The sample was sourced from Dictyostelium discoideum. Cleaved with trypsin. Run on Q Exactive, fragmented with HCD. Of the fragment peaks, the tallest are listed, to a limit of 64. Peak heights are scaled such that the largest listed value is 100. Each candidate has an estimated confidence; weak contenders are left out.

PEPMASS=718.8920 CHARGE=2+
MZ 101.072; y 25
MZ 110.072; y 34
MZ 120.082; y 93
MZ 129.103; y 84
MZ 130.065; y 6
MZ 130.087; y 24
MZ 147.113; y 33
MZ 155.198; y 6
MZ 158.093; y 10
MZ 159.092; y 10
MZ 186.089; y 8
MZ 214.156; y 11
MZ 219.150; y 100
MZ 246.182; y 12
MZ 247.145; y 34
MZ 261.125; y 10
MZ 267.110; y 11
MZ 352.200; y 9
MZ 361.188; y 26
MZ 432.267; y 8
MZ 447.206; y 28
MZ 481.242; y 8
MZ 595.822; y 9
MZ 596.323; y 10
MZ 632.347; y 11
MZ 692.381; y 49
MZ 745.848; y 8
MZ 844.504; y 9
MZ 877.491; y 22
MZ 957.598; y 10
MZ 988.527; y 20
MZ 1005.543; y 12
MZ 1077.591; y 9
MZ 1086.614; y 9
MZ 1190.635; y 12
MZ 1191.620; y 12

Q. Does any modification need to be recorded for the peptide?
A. None to report.

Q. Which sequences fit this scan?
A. FVNAQGKPYWVK (0.99)

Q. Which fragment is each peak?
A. imm Q at 101.072 | imm F at 120.082 | y1-18 at 129.103 | y1-17 at 130.087 | y1 at 147.113 | internal NA-28 at 158.093 | imm W at 159.092 | internal NA at 186.089 | a2 at 219.150 | y2 at 246.182 | b2 at 247.145 | internal PY at 261.125 | b3 at 361.188 | internal PYW at 447.206 | y10^2+ at 595.822 | y10^2+ 13C at 596.323 | y5 at 692.381 | y7 at 877.491 | y8-17 at 988.527 | y10 at 1190.635

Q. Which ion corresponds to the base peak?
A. That's a2 at m/z 219.150, in other words the first 2 residues (FV), charge 1+, minus CO.

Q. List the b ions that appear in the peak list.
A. b2 and b3.